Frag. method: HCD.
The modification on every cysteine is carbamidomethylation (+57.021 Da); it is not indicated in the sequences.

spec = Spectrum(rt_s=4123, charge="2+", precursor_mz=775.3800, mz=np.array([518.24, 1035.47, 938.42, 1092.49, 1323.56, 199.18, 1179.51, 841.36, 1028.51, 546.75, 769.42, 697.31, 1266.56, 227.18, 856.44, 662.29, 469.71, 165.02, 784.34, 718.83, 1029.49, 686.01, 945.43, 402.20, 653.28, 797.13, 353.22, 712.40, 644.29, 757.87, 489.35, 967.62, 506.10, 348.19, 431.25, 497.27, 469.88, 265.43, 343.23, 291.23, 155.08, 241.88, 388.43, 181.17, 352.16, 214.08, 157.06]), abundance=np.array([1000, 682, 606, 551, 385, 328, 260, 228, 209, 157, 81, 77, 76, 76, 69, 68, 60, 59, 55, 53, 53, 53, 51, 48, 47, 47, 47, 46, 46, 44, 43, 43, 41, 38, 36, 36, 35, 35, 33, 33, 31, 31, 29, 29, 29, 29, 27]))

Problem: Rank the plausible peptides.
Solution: LLGSSGPPGSSSSSSSR (confidence 0.99)

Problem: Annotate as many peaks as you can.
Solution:
y(7): 697.31
y(8): 784.34
y(9): 841.36
y(10): 938.42
y(10)++: 469.71
y(11): 1035.47
y(11)++: 518.24
y(12): 1092.49
y(12)++: 546.75
y(13): 1179.51
y(14): 1266.56
y(15): 1323.56
y(15)++: 662.29
y(16)++: 718.83
b(2): 227.18
y(15)-H2O++: 653.28
b(4)-H2O: 353.22
b(6)-H2O: 497.27
a(2): 199.18
internal GP: 155.08